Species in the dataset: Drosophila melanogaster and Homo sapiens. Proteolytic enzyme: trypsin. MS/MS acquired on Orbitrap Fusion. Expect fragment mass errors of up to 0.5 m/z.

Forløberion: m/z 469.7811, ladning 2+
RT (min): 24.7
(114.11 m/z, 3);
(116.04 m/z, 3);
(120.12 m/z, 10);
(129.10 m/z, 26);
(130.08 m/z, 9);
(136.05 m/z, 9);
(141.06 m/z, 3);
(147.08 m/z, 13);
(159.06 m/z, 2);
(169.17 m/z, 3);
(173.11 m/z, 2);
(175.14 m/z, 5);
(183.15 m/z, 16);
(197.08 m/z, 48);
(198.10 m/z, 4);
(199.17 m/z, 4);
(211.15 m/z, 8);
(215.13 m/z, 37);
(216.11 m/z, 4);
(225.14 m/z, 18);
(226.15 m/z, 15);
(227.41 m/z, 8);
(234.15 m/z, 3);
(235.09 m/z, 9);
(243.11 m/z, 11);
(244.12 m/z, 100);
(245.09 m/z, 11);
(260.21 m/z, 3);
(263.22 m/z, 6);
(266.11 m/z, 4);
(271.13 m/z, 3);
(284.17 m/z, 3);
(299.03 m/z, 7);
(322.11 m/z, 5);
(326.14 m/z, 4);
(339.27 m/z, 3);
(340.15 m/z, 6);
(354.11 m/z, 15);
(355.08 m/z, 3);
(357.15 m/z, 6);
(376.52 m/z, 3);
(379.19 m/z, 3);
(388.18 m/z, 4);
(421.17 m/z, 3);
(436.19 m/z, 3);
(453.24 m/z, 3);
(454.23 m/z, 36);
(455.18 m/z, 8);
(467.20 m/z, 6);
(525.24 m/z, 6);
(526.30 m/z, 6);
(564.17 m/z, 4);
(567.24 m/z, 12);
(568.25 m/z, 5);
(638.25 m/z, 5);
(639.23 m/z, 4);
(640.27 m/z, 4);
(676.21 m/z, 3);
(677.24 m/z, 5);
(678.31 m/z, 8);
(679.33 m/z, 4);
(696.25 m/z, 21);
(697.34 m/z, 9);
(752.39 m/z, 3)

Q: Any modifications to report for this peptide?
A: No, none.

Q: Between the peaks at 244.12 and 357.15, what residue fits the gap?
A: The gap comes to 113.03. The residue that fits is leucine or isoleucine (L/I), residue mass 113.08.

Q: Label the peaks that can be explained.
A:
147.08 → y1 +K
244.12 → y2 +P
357.15 → y3 +I
454.23 → y4 +P
567.24 → y5 +L
696.25 → y6 +E
243.11 → b2 +EI
129.10 → y1-18
225.14 → b2-18
354.11 → b3-18
467.20 → b4-18
564.17 → b5-18
677.24 → b6-18
215.13 → a2
355.08 → b3-18 isotope
455.18 → y4 isotope
568.25 → y5 isotope
697.34 → y6 isotope

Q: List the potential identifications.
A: {"EIELPIPK": "99%"}